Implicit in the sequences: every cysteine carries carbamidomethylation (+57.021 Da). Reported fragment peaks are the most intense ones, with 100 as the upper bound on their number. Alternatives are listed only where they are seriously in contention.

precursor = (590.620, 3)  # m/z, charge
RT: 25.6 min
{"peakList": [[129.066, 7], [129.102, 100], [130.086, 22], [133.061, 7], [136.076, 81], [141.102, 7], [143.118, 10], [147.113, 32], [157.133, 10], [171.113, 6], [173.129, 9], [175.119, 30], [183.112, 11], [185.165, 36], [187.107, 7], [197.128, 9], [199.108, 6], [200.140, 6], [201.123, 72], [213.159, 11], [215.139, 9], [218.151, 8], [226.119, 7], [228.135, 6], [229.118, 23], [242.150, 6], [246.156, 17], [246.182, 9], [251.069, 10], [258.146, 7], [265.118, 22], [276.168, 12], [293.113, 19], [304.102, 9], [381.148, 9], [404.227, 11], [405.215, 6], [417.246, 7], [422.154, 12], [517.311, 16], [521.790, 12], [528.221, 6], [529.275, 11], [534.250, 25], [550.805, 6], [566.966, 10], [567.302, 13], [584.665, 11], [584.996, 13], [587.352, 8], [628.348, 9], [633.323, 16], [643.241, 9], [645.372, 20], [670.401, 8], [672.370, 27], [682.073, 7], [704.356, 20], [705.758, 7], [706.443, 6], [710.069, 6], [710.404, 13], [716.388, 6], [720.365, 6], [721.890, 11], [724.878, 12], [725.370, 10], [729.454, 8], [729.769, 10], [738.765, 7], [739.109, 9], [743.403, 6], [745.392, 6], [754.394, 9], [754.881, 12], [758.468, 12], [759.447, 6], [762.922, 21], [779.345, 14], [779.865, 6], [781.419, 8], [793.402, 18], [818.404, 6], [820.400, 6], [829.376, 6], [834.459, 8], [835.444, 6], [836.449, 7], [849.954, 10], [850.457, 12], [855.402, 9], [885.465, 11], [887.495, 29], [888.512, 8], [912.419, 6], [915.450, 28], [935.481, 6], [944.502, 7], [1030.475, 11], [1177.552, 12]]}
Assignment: LVDAGHFDPNAVEETR (confidence 0.99)
PTMs: none; Cleavages seen: 11 of 15; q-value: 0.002; Specificity: one end was not made by the enzyme; Residues whose order the peaks leave open: L1-V2, D3-H6
Identified fragments:
175.119 → y1
276.168 → y2
405.215 → y3
534.250 → y4
633.323 → y5
704.356 → y6
818.404 → y7
915.450 → y8
1030.475 → y9
1177.552 → y10
779.345 → y14²⁺
213.159 → b2
855.402 → b8
185.165 → a2

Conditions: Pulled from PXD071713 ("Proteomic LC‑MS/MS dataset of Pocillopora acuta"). This sample is of Pocillopora acuta origin. Experimental condition: material: whole larvae (pool of 10); time: planula larva. Protein cleavage by trypsin. Instrument and fragmentation method: Q Exactive HF, HCD.